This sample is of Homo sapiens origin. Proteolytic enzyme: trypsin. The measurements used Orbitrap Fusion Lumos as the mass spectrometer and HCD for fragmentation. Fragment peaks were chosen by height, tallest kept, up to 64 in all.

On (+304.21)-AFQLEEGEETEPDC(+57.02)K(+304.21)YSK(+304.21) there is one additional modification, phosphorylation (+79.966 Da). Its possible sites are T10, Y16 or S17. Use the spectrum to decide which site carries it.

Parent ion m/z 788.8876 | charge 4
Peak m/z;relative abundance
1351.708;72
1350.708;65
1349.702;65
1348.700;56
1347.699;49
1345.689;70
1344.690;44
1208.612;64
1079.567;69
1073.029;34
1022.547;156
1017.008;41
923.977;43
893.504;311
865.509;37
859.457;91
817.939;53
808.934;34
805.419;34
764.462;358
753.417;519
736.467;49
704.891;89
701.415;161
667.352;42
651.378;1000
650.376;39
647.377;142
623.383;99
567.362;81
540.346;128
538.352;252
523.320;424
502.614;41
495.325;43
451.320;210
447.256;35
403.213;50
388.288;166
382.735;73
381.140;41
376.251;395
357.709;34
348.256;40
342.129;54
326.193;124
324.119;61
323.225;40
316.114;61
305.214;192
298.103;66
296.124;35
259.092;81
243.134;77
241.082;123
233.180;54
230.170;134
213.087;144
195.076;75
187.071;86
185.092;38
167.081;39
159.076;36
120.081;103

Result: site T10, (+304.21)-AFQLEEGEET(+79.97)EPDC(+57.02)K(+304.21)YSK(+304.21). There is a fit between y5^2 at 647.377, y3 at 701.415 and y7^2 at 753.417 and T10, and none between y5^2 at 647.377, y3 at 701.415 and y7^2 at 753.417 and Y16. Modification at T10 explains y2 at 538.352, y3 at 701.415 and y7^2 at 753.417; modification at S17 does not.

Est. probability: 99%
Fragment ions: imm(F) at 120.081 | internal-EG-CO at 159.076 | internal-PD-CO at 185.092 | internal-EG at 187.071 | internal-PD at 213.087 | internal-EE-H2O at 241.082 | internal-LE at 243.134 | internal-EE at 259.092 | internal-EEG-H2O at 298.103 | whole tag at 305.214 | internal-EEG at 316.114 | internal-EPD-H2O at 324.119 | internal-EPD at 342.129 | a1 at 348.256 | b1 at 376.251 | y1 at 451.320 | a2 at 495.325 | y7^3 at 502.614 | b2 at 523.320 | y2 at 538.352 | y4^2 at 567.362 | a3 at 623.383 | y5^2 at 647.377 | b3 at 651.378 | y3 at 701.415 | y6^2 at 704.891 | a4 at 736.467 | y7^2 at 753.417 | b4 at 764.462 | internal-PDC(+57.02)K(+304.21) at 805.419 | y8-H2O^2 at 808.934 | y8^2 at 817.939 | y9-H3PO4^2 at 859.457 | a5 at 865.509 | b5 at 893.504 | y10-H3PO4^2 at 923.977 | y12-H3PO4^2 at 1017.008 | b6 at 1022.547 | b7 at 1079.567 | b8 at 1208.612